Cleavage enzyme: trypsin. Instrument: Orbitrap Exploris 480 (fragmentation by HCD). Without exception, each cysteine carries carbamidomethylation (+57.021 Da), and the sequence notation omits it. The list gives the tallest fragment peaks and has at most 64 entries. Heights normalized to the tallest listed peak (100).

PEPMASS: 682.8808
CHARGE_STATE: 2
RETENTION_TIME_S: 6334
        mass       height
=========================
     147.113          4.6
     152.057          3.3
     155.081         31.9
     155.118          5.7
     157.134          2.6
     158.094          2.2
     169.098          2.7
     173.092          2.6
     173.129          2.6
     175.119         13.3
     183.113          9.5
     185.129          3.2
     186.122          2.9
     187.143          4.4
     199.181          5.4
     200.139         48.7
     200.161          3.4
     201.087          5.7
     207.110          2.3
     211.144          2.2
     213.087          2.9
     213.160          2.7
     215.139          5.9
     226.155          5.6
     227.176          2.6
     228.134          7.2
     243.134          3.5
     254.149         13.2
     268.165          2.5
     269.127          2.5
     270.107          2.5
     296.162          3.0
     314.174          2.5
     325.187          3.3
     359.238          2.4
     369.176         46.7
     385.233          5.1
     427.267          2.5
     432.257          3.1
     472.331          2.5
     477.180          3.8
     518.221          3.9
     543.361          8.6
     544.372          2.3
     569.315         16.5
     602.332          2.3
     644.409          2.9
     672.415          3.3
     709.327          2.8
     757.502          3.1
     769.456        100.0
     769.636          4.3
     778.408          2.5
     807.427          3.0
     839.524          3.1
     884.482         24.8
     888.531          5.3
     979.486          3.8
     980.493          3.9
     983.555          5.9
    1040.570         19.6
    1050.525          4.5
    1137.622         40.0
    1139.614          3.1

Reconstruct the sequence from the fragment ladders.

Neutral mass 1363.747 Da (precursor m/z 682.8808, 2+).

y ladder (C-terminus first), start = water + proton (19.018):
y1 175.119: +156.101 = R
y3 359.238: +184.119 = a gap that could be A + L/I
y4 472.331: +113.093 = L/I
y5 543.361: +71.030 = A
y6 672.415: +129.054 = E
y7 769.456: +97.041 = P
y8 884.482: +115.026 = D
y9 983.555: +99.073 = V
y10 1040.570: +57.015 = G
y11 1137.622: +97.052 = P
Final y -> MH+: 227.13 = a gap that could be A + R, or L/I + N, or Q + V

Stepping through the b ions from the N-terminus, beginning from a proton (1.007):
b2 228.134: +227.127 = a gap that could be A + R, or L/I + N, or Q + V
b3 325.187: +97.053 = P

That gives <gap 227.127>PGVDPEAL<gap 184.119>R; these steps do not settle the rest. Read L as L or I.

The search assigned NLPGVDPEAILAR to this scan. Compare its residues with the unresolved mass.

227.127: NL, 227.127 by calculation
184.119: LA, 184.121 by calculation
Whole peptide: calculated 1363.746 Da, measured 1363.747.

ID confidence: near certain
Explained peaks:
m/z 155.081: int(PG)
m/z 157.134: int(AI-CO)
m/z 158.094: y1-NH3
m/z 173.092: int(EA-CO)
m/z 175.119: y1
m/z 185.129: int(AI)
m/z 199.181: int(IL-CO)
m/z 200.139: a2
m/z 201.087: int(EA)
m/z 211.144: int(LP)
m/z 213.087: int(DP)
m/z 227.176: int(IL)
m/z 228.134: b2
m/z 254.149: int(PGV)
m/z 268.165: int(LPG)
m/z 296.162: int(EAI-H2O)
m/z 314.174: int(EAI)
m/z 325.187: b3
m/z 359.238: y3
m/z 369.176: int(PGVD)
m/z 385.233: y7++
m/z 472.331: y4
m/z 543.361: y5
m/z 569.315: y11++
m/z 672.415: y6
m/z 769.456: y7
m/z 884.482: y8
m/z 983.555: y9
m/z 1040.570: y10
m/z 1137.622: y11